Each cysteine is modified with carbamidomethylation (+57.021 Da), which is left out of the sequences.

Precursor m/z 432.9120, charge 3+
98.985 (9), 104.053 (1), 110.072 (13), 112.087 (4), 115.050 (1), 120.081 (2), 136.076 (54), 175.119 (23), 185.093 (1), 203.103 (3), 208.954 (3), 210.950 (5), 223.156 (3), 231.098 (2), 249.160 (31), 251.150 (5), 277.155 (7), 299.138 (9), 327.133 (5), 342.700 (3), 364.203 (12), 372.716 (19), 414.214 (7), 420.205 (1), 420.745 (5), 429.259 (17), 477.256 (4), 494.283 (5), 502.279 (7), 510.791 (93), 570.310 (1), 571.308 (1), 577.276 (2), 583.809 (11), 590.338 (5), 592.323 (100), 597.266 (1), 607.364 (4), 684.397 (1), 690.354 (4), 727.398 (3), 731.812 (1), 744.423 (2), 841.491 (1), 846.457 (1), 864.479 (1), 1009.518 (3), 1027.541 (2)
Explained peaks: y1 +R 175.119 | y3 +YR 494.283 | y4 +I 607.364 | y5 +H 744.423 | y5++ 372.716 | y6++ +L 429.259 | y7++ +Y 510.791 | y8++ +Y 592.323 | b2 +IY 277.155 | y3-NH3 477.256 | y4-NH3 590.338 | y5-NH3 727.398 | y5-NH3++ 364.203 | y6-NH3++ 420.745 | y7-NH3++ 502.279 | y8-NH3++ 583.809 | a2 249.160 | internal LH-CO 223.156 | internal LH 251.150 | internal YY-CO 299.138 | internal YY 327.133 | internal YLH 414.214 | internal YYLH 577.276 | imm H 110.072 | imm R-NH3 112.087 | imm Y 136.076
Top hit: IYYLHIYRR
Reliability: 0.99
Molecular formula: C63H93N17O13
Calculated monoisotopic mass: 1295.7139 Da
Share of listed intensity explained: 90%
Backbone bonds with an ion: 7 of 8
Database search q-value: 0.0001
Protein: SLAM family member 5 (Cd84, Q18PI6)
Residues: 120-128
Species: Mus musculus
Precursor neutral mass: 1295.714 Da
Order not fixed by the main ion series: Y7-R8

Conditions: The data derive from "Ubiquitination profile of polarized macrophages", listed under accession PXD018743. Sample organism: Mus musculus. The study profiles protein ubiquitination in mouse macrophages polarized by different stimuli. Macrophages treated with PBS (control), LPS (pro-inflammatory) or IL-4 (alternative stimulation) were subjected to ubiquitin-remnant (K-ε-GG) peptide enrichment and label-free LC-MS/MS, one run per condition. Conditions of this sample: material: macrophages; treatment: lipopolysaccharide; extract: K-ε-GG ubiquitin remnant peptide enrichment. Cleaved with trypsin. Instrument: Q Exactive (fragmentation by HCD).